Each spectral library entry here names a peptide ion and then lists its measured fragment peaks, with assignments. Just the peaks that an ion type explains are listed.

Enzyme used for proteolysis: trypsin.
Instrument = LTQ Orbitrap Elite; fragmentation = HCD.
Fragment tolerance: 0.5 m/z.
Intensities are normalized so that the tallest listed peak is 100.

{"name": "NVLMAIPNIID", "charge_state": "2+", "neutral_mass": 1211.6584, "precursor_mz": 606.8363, "mzs": [642.41, 186.19, 529.33, 571.38, 214.15, 247.18, 327.25, 853.49, 966.57, 643.42, 512.32, 458.27, 530.27, 625.38, 854.48, 614.42, 572.39, 511.38, 967.60, 684.46, 299.19, 501.29, 836.54], "intensities": [100, 94, 93, 71, 70, 62, 58, 41, 26, 26, 26, 25, 20, 20, 17, 16, 15, 14, 13, 11, 11, 11, 10], "assignment": ["b6", "a2", "b5", "y5", "b2", "y2", "b3", "b8", "b9", "b6 iso1", "b5-17", "b4", "b5 iso1", "b6-17", "b8 iso1", "a6", "y5 iso1", "b5-18", "b9 iso1", "y6", "a3", "a5", "b8-17"]}
Conf.: almost certain

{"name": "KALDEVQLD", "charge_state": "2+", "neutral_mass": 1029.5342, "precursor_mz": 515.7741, "mzs": [784.44, 656.40, 247.13, 785.38, 557.30, 101.09, 134.02, 657.40, 428.26, 767.41, 313.13, 229.12], "intensities": [100, 61, 57, 55, 41, 36, 35, 26, 22, 20, 18, 16], "assignment": ["b7", "b6", "y2", "b7 iso1", "b5", "a1", "y1", "b6 iso1", "b4", "b7-17", "b3", "y2-18"]}
Conf.: almost certain

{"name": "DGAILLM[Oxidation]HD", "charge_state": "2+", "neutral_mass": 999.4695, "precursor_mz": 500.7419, "mzs": [244.10, 644.37, 172.99, 271.08, 531.29, 418.20, 757.45, 357.18, 339.17, 758.44, 532.28, 379.25, 145.06, 110.01], "intensities": [100, 79, 59, 49, 44, 33, 28, 26, 13, 13, 9, 8, 8, 6], "assignment": ["b3", "y5", "b2", "y2", "y4", "y3", "y6", "b4", "b4-18", "y6 iso1", "y4 iso1", "y6^2+", "a2", "imm. H"]}
Conf.: almost certain